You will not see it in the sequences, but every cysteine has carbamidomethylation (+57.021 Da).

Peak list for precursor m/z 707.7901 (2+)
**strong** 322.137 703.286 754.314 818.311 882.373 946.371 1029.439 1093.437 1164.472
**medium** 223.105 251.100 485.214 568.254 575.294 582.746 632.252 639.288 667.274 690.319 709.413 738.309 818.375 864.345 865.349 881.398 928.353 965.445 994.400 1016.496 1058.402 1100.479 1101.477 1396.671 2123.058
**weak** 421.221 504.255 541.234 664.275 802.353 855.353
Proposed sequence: SYAFQDAM[+15.9949]YM[+15.9949]R - confident
Elemental formula: C61H87N15O20S2; Precursor error: -2.6 ppm; Explained intensity: 75%; From protein: Hemopexin (hpxb, A0A6P6JKY0); Position in protein: 275-285; Neutral mass: 1413.566 Da; Order taken from the database: M10-R11
Assignments: 223.105 a2, 251.100 b2, 322.137 b3, 485.214 y3, 568.254 y4-64, 582.746 y9^2, 632.252 y4, 639.288 y5-64, 664.275 y10^2, 703.286 y5, 754.314 y6-64, 818.311 y6, 882.373 y7-64, 928.353 y7-18, 946.371 y7, 1029.439 y8-64, 1093.437 b9, 1100.479 y9-64, 1164.472 y9

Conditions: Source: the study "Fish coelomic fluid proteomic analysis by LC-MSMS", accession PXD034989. For digestion, trypsin was used. The peptides were measured on timsTOF Pro.